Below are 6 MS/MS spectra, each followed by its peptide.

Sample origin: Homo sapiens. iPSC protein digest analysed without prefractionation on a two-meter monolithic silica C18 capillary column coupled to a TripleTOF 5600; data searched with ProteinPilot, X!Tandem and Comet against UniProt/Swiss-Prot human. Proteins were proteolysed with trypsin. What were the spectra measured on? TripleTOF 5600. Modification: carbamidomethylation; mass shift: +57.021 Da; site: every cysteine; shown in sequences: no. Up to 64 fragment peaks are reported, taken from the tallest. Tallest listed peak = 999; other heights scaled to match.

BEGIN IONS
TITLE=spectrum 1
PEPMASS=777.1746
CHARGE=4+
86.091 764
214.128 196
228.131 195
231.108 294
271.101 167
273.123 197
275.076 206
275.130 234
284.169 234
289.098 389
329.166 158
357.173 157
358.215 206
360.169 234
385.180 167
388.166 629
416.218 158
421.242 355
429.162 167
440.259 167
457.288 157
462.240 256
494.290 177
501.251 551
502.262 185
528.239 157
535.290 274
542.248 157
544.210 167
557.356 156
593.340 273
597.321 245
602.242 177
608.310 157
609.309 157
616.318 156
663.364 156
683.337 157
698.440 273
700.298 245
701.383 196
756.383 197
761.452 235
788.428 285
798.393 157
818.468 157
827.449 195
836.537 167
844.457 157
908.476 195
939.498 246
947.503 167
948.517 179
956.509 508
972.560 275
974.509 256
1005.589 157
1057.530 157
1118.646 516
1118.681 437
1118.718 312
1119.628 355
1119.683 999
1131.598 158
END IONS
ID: CNLLLSSVSIALGNTGCQVPLFVQIHHK, probability 90%
Explained intensity: 18%
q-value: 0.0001
Observed mass: 3104.669 Da
Order not fixed by the main ion series: C1-N2, L5-S9, I10-V19, P20-F22, V23-H26, H27-K28
Marked peaks: {"388.166": "b3", "501.251": "b4", "1118.646": "y9", "974.509": "b9", "761.452": "y6", "284.169": "y2", "360.169": "a3", "275.076": "b2"}

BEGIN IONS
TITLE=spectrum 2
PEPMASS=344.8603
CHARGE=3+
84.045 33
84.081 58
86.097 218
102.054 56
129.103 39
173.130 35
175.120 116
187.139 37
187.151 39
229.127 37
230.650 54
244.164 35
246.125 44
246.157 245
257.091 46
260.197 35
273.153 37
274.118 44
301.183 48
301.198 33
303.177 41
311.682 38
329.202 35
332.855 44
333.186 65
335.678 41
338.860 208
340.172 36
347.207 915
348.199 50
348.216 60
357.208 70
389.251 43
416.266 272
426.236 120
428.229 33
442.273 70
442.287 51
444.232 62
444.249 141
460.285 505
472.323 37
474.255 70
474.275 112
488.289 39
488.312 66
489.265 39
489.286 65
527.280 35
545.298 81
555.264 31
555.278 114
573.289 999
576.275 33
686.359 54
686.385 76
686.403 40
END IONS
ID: KLDSELTAR, probability 99%
Explained intensity: 68%
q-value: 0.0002
Observed mass: 1031.559 Da
Order not fixed by the main ion series: K1-D3
Marked peaks: {"573.289": "b5", "347.207": "y3", "460.285": "y4", "246.157": "y2", "86.097": "imm L/I", "338.860": "parent-H2O³⁺", "444.249": "b4", "426.236": "b4-H2O", "175.120": "y1", "555.278": "b5-H2O", "545.298": "a5", "357.208": "b3", "442.273": "y4-H2O", "444.232": "y8-NH3²⁺", "84.081": "imm K-NH3", "102.054": "imm E", "230.650": "y4²⁺", "686.359": "b6", "229.127": "y2-NH3", "84.045": "imm E-H2O"}

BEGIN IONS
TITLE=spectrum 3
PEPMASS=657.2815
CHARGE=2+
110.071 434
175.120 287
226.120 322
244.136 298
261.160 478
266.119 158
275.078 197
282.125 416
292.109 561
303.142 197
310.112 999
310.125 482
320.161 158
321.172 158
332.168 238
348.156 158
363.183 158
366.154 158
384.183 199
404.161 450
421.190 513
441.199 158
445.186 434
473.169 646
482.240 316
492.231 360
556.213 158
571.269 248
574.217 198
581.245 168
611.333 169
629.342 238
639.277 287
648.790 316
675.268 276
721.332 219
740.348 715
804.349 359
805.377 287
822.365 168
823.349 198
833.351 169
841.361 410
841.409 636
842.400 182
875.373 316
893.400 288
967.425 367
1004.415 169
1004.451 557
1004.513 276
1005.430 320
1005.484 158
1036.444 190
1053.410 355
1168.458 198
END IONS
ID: DGHYTTFACNK, probability 99%
Explained intensity: 47%
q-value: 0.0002
Observed mass: 1312.548 Da
Order not fixed by the main ion series: D1-G2, N10-K11
Marked peaks: {"310.112": "b3", "740.348": "y6", "473.169": "b4", "292.109": "b3-H2O", "1004.451": "y8", "421.190": "y3", "261.160": "y2", "404.161": "y3-NH3", "110.071": "imm H", "445.186": "a4", "282.125": "a3", "492.231": "y4", "1053.410": "b9", "875.373": "b8-H2O", "675.268": "b6", "571.269": "y9²⁺", "574.217": "b5", "320.161": "int TFA", "556.213": "b5-H2O"}

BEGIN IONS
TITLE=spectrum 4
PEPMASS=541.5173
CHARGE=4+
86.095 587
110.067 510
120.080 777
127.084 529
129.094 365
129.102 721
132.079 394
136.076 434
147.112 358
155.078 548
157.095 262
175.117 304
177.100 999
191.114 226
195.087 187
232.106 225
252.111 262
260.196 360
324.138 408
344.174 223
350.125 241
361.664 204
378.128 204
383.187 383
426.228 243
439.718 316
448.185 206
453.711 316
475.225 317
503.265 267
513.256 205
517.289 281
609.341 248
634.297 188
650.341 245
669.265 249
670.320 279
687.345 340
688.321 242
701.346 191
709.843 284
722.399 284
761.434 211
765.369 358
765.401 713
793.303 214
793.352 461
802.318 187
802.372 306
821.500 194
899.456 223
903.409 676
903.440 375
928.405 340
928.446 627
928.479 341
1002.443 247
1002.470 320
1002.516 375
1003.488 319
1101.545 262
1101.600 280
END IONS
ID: GVAFNHEGHLVVTDFNNHR, probability 99%
Explained intensity: 26%
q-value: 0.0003
Observed mass: 2162.040 Da
Order not fixed by the main ion series: G1-V2, A3-H6, E7-H9, F15-N16, N17-H18
Marked peaks: {"120.080": "imm F", "129.102": "a2", "903.409": "y7", "86.095": "imm L/I", "687.345": "y5", "1002.470": "y8", "475.225": "b9²⁺", "802.372": "y6", "175.117": "y1", "1101.545": "y9", "157.095": "b2", "426.228": "y3", "344.174": "y5²⁺", "513.256": "y13³⁺"}

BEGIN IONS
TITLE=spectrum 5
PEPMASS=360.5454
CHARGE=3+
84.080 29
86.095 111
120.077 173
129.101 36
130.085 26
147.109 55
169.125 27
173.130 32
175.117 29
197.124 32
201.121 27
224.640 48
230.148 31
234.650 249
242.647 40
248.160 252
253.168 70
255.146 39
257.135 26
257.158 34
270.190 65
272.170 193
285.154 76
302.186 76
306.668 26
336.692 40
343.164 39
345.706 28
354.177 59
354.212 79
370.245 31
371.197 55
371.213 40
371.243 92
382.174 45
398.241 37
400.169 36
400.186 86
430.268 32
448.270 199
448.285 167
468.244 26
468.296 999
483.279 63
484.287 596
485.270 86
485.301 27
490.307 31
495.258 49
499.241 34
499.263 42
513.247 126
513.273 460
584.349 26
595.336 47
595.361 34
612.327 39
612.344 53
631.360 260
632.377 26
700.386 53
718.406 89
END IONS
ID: IGGGIDVPVPR, probability 99%
Explained intensity: 43%
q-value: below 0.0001
Observed mass: 1078.614 Da
Order not fixed by the main ion series: I1-G4
Marked peaks: {"468.296": "y4", "513.273": "b6", "234.650": "y4²⁺", "272.170": "y2", "86.095": "imm L/I", "371.243": "y3", "485.270": "a6", "354.212": "y3-NH3", "285.154": "b4", "495.258": "b6-H2O", "612.327": "b7", "255.146": "y2-NH3", "343.164": "int GGID", "398.241": "b5", "370.245": "a5", "175.117": "y1"}

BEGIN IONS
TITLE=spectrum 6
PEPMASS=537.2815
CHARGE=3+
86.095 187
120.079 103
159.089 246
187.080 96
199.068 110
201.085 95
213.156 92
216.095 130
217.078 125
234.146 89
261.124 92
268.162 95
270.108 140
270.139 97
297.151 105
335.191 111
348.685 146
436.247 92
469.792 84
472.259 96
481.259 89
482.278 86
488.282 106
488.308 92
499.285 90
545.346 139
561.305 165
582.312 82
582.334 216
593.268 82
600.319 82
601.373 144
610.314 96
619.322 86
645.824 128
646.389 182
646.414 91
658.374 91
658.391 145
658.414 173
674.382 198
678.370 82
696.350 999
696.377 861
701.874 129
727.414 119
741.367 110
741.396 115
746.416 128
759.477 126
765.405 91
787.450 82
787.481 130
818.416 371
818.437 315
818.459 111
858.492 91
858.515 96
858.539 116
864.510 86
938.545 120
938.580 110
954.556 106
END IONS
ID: NTVLATWQPYTTSK, probability 90%
Explained intensity: 27%
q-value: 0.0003
Observed mass: 1608.823 Da
Order not fixed by the main ion series: N1-T2, V3-A5, T6-Q8, P9-Y10, S13-K14
Marked peaks: {"696.350": "y6", "159.089": "imm W", "582.334": "b6-H2O", "86.095": "imm L/I", "348.685": "y6²⁺", "216.095": "b2", "335.191": "y3", "199.068": "b2-NH3", "297.151": "b3-H2O", "436.247": "y4", "499.285": "b5", "234.146": "y2"}